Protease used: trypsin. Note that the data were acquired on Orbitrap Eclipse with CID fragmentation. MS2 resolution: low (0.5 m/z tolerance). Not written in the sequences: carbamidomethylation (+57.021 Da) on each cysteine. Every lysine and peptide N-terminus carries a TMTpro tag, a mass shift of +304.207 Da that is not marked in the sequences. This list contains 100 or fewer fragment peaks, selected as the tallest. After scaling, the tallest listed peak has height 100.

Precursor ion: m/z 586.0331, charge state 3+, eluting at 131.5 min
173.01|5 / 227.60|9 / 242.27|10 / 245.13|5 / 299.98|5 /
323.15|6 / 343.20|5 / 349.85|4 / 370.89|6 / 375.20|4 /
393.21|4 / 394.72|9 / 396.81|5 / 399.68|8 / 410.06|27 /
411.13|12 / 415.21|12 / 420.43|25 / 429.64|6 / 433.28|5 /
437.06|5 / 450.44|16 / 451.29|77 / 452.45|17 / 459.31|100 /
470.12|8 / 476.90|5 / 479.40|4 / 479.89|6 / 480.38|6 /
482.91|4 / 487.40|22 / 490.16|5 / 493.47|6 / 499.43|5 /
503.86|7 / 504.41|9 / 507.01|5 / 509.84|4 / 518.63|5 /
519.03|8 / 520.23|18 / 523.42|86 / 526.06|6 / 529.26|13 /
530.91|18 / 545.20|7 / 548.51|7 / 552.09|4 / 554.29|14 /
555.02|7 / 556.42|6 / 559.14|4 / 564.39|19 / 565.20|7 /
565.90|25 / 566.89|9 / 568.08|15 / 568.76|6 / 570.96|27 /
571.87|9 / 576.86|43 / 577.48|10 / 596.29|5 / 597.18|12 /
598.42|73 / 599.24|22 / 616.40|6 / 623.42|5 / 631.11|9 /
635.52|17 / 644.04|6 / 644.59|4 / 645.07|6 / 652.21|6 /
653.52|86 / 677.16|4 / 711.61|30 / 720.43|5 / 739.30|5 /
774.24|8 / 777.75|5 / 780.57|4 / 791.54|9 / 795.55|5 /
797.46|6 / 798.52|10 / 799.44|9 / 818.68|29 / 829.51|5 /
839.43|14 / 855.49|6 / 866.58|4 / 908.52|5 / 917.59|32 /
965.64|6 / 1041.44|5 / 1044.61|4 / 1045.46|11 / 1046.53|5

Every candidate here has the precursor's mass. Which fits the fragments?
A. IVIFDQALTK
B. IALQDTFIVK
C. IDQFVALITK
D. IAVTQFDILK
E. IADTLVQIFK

E - IADTLVQIFK. Matched ions (b and y): 4 for A, 2 for B, 3 for C, 5 for D and 12 for E.

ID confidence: near certain, 99%
Labelled peaks: 410.06 (b5^2), 420.43 (y4^2), 450.44 (b6-H2O^2), 451.29 (y1), 452.45 (y1 iso1), 459.31 (b6^2), 470.12 (y5^2), 523.42 (b7^2), 568.08 (y7-H2O^2), 570.96 (b8-H2O^2), 576.86 (y7^2), 598.42 (y2), 599.24 (y2 iso1), 653.52 (b9^2), 711.61 (y3), 818.68 (b5), 839.43 (y4), 917.59 (b6), 1045.46 (b7), 1046.53 (b7 iso1)